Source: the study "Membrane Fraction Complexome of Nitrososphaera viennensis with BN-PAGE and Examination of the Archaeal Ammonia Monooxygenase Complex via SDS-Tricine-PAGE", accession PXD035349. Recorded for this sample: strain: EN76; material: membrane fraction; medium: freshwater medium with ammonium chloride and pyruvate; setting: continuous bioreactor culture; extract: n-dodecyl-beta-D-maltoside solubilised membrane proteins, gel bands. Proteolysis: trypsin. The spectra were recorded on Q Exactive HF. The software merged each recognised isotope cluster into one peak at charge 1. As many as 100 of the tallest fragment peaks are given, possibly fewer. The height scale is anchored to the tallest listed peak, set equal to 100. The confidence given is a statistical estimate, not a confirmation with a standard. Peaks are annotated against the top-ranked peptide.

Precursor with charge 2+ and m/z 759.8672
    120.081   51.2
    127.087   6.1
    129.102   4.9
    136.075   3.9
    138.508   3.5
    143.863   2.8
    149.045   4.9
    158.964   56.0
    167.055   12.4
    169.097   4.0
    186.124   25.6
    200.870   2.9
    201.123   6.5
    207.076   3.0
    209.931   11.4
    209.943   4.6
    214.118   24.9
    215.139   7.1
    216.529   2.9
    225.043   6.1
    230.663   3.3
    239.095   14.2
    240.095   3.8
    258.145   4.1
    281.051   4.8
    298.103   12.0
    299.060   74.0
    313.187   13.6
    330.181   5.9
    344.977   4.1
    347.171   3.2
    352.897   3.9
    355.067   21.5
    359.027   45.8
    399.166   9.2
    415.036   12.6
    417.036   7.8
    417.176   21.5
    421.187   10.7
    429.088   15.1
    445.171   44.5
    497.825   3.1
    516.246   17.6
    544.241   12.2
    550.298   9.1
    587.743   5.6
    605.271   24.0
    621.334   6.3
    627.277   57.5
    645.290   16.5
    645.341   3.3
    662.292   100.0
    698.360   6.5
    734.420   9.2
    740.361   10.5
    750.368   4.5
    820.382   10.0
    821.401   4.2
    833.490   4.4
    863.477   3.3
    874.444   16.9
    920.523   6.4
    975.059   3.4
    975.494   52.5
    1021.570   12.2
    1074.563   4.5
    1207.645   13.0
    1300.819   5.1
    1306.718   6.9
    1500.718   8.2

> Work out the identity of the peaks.
421.187 is y(4); 605.271 is y(6); 662.292 is y(7); 874.444 is y(9); 975.494 is y(10); 1074.563 is y(11); 298.103 is b(3); 445.171 is b(4); 544.241 is b(5); 645.290 is b(6); 129.102 is y(1)-H2O; 186.124 is y(2)-H2O; 627.277 is b(6)-H2O; 740.361 is b(7)-H2O; 417.176 is a(4); 516.246 is a(5); 201.123 is internal VT; 215.139 is internal TI; 120.081 is imm. F

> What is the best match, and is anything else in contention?
(-17.03)-QGEFVTIVGPSGC(+57.02)GK, near certain

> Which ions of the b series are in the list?
b3, b4, b5 and b6.

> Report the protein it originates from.
ABC uptake transporter, ATP-binding protein (NVIE_024160, A0A060HT69), residues 55 to 69.